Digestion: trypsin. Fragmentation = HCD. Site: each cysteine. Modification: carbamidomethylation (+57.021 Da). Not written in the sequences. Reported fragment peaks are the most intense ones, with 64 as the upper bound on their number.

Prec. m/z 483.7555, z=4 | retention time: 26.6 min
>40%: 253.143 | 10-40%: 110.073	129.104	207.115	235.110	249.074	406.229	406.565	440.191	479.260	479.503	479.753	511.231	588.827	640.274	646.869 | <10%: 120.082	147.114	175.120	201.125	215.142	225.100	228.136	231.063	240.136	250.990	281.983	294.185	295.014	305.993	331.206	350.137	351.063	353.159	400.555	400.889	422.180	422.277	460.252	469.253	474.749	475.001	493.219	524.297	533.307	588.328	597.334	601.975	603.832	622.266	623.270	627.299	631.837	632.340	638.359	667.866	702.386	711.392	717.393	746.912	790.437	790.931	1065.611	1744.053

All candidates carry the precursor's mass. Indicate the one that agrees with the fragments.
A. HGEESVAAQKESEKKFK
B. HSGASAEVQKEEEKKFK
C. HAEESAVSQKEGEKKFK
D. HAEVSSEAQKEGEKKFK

B. Count of matched b and y ions: 4 for A, 16 for B, 5 for C and 4 for D.

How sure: very strong
Peak labels: 129.104 -> y1-H2O+ | 479.503 -> precursor-NH3++++ | 640.274 -> b7+ | 588.827 -> y9-NH3++ | 110.073 -> Imm-H | 479.753 -> precursor-NH3++++ M+1 | 646.869 -> y10++ | 440.191 -> b5+ | 511.231 -> b6+ | 479.260 -> precursor-H2O++++ | 597.334 -> y9++ | 702.386 -> y11-H2O++ | 711.392 -> y11++ | 422.180 -> b5-H2O+ | 493.219 -> b6-H2O+ | 588.328 -> y9-H2O++ | 225.100 -> b2+ | 353.159 -> b4+ | 147.114 -> y1+ | 746.912 -> y12++ | 638.359 -> y10-NH3++ | 1065.611 -> y8+ | 294.185 -> y2+ | 533.307 -> y8++ | 422.277 -> y3+ | 790.437 -> y13++ | 524.297 -> y8-H2O++ | 627.299 -> b12++ | 120.082 -> Imm-F | 622.266 -> b7-H2O+ | 331.206 -> y5-H2O++ | 469.253 -> y7++ | 460.252 -> y7-H2O++